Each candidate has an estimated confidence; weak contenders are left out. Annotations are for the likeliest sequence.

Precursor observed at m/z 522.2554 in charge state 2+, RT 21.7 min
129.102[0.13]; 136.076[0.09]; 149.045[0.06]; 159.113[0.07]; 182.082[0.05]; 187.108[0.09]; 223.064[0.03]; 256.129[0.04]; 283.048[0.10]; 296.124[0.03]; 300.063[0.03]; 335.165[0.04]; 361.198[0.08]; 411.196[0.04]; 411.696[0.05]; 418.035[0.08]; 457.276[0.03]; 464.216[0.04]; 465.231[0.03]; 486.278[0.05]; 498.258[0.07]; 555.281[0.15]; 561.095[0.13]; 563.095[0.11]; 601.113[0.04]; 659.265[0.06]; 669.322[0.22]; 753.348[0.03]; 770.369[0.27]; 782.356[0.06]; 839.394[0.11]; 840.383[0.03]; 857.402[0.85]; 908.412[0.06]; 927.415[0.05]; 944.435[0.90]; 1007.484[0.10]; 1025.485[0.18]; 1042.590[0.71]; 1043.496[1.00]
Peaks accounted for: {"a_2": 159.11, "b_2": 187.11, "b_3-H2O": 256.13, "y_5^2+": 335.17, "y_2": 361.20, "b_8-NH3^2+": 411.70, "int. NGHR": 465.23, "y_3": 498.26, "y_4": 555.28, "y_5": 669.32, "y_6-NH3": 753.35, "y_6": 770.37, "y_7-H2O": 839.39, "y_7-NH3": 840.38, "y_7": 857.40, "y_8-NH3": 927.42, "y_8": 944.44, "parent": 1043.50}
What it could be:
  VSSTNGHRW (99%)
Mods: none
Monoisotopic mass: 1042.4944 Da
Error: +1.7 ppm
Share of listed intensity explained: 65%
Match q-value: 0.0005
Neutral mass: 1042.496 Da
Order taken from the database: R8-W9

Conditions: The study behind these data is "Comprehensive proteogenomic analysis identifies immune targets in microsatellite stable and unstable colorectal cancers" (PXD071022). organism=Homo sapiens. Sample conditions: material: primary tumor tissue (colon); clinical group: colorectal adenocarcinoma; extract: HLA class I peptides (W6/32 immunoprecipitation). These peptides were analyzed without prior protease digestion. Data were collected on Orbitrap Ascend.